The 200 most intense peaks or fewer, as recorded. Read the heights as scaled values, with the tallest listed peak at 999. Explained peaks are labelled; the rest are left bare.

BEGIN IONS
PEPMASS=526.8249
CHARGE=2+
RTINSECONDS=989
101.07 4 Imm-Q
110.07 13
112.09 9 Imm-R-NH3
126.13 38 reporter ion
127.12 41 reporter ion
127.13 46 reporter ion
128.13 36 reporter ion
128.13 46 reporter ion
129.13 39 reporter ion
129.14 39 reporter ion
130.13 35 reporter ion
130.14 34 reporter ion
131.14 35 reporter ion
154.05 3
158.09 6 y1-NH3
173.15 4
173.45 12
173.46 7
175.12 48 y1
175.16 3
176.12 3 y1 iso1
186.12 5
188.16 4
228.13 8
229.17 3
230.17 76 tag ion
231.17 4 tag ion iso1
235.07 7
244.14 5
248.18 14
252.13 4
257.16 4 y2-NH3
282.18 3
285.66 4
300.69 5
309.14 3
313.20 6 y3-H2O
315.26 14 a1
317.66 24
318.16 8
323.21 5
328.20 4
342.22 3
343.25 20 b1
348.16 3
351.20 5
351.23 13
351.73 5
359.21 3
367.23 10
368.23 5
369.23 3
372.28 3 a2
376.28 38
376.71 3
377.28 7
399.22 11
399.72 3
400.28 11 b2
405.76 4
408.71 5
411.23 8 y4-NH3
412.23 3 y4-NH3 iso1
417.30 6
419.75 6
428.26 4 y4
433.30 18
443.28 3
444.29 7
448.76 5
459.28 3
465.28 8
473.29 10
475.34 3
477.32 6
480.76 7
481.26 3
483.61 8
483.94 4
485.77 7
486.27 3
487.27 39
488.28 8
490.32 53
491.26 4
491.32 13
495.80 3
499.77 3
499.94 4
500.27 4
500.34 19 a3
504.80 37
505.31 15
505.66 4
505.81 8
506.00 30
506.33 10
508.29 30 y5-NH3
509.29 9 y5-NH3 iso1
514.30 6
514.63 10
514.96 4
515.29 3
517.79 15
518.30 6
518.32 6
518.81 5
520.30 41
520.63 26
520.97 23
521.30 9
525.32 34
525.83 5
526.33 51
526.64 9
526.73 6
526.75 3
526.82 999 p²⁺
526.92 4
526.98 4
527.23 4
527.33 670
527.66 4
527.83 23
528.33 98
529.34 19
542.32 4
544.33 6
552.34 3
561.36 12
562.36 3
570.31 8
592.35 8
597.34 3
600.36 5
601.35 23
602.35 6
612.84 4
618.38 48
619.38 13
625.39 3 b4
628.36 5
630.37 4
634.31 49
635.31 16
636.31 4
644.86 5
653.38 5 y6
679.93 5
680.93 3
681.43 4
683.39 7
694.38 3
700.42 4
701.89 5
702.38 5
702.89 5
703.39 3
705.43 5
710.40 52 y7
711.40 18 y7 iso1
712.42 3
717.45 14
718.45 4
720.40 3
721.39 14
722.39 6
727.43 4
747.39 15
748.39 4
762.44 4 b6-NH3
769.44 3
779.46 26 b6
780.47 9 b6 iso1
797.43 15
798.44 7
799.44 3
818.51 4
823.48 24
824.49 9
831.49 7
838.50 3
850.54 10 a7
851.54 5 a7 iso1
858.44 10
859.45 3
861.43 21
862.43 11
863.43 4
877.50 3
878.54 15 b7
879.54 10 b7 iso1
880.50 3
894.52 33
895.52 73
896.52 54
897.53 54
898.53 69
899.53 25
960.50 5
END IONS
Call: (+229.16)-LGQPPGVR 90%
Molecular formula: C44[13C]4H82N13[15N]O12
Error: +1.1 ppm
Matched intensity: 42%
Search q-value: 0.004
Protein match: Serine/threonine-protein phosphatase 6 regulatory subunit 1 (PPP6R1, Q9UPN7)
Species: Homo sapiens

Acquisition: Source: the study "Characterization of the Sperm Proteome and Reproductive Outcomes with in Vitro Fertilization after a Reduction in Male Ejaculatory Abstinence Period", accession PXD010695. organism=Homo sapiens. The sample was digested using trypsin. Mass spectrometer Orbitrap Fusion, fragmentation HCD.